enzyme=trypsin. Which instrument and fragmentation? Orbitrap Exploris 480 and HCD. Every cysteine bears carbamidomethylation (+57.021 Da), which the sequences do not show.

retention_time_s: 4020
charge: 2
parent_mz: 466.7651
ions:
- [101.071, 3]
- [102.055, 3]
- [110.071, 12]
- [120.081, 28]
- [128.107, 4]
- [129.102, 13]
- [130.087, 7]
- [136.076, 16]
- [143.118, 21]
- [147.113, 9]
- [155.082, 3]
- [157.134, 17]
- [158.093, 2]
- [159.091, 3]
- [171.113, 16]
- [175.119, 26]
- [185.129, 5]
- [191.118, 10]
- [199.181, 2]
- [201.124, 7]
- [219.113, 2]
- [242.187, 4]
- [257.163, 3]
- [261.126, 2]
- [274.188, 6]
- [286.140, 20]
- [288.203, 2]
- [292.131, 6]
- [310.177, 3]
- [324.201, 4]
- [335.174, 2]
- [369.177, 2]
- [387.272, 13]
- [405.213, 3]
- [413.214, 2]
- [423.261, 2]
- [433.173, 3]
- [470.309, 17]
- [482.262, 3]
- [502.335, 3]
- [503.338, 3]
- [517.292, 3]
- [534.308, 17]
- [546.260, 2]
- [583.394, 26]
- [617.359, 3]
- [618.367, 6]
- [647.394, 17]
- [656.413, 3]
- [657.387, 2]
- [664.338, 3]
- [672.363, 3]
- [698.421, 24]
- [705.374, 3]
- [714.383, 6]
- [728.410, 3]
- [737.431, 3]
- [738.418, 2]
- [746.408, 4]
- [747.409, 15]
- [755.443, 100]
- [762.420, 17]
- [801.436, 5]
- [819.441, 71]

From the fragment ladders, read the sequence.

With a charge of 2+, the precursor at m/z 466.7651 amounts to 931.516 Da as a neutral molecule.

y-ion ladder, read starting at the C-terminus, from H2O plus a proton (19.018):
y1 175.119: +156.101 = R
y2 274.188: +99.069 = V
y3 387.272: +113.084 = L/I
y4 534.308: +147.036 = M(+15.99)
y5 647.394: +113.086 = L/I
y6 762.420: +115.026 = D
y7 819.441: +57.021 = G
Subtracting the last y ion from MH+: 113.08 = L/I

b-ion series, N-terminus onward, starting at 1.007 (a proton):
b2 171.113: +170.106 = maybe A + V, or G + L/I; order not shown
b3 286.140: +115.027 = D
b5 546.260: +260.120 = maybe L/I + M(+15.99), or P + Y; order not shown
The whole peptide (MH+ - H2O) lies 368.25 above the last b ion, matching a gap, not read here

The peptide matched here is IGDLM[+15.9949]IVR; its mass is calculated as 931.516 Da. These steps cannot tell L from I.

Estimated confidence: very strong, 99%
Annotated peaks: 755.443 (y7-CH4SO+) | 819.441 (y7+) | 583.394 (y5-CH4SO+) | 175.119 (y1+) | 698.421 (y6-CH4SO+) | 143.118 (a2+) | 286.140 (b3+) | 762.420 (y6+) | 470.309 (y4-CH4SO+) | 647.394 (y5+) | 534.308 (y4+) | 171.113 (b2+) | 387.272 (y3+) | 274.188 (y2+) | 801.436 (y7-H2O+) | 324.201 (y5++) | 433.173 (int(GDLM[+15.9949])) | 257.163 (y2-NH3+) | 482.262 (b5-CH4SO+) | 158.093 (y1-NH3+) | 546.260 (b5+)